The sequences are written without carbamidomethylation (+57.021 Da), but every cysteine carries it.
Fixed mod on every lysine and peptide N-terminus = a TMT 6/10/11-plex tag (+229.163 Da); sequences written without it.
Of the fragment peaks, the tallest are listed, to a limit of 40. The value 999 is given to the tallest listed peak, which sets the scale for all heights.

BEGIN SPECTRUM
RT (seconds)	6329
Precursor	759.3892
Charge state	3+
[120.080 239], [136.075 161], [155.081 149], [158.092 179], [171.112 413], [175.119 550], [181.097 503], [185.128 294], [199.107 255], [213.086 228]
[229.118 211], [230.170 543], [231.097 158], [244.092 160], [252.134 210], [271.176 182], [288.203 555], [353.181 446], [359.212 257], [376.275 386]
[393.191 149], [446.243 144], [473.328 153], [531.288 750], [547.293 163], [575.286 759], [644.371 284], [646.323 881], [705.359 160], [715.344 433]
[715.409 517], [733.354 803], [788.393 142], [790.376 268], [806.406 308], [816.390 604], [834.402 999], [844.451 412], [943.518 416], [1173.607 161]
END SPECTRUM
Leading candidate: ESEASTPTATEVEALGGELR [99%]
Modifications: only the fixed ones | Formula: C92[13C]4H159N24[15N]O38 | Monoisotopic mass: 2275.1382 Da | Bond coverage: 14 of 19 | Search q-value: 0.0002 | Organism: Homo sapiens | Neutral mass: 2275.146 Da | Order not fixed by the main ion series: P7-A9, T10-E11, G16-E18
Fragment annotation: 175.12: y1, 288.20: y2, 531.29: y5, 644.37: y6, 715.41: y7, 844.45: y8, 943.52: y9, 1173.61: y11, 359.21: b1, 446.24: b2, 575.29: b3, 646.32: b4, 733.35: b5, 834.40: b6, 158.09: y1-NH3, 271.18: y2-NH3, 715.34: b5-H2O, 816.39: b6-H2O, 547.29: a3, 705.36: a5, 806.41: a6, 171.11: int LG, 181.10: int TP-H2O, 185.13: int AL, 199.11: int TP, 213.09: int TE-H2O, 229.12: int EV, 231.10: int TE, 244.09: int GGE, 230.17: tag ion

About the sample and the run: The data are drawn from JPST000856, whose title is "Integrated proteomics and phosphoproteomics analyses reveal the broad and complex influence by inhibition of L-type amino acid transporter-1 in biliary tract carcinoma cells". Species: Homo sapiens. Conditions of this sample: strain: KKU-213; material: biliary tract cancer cells; extract: whole proteome. Proteolytic enzyme: trypsin. MS used: Q Exactive.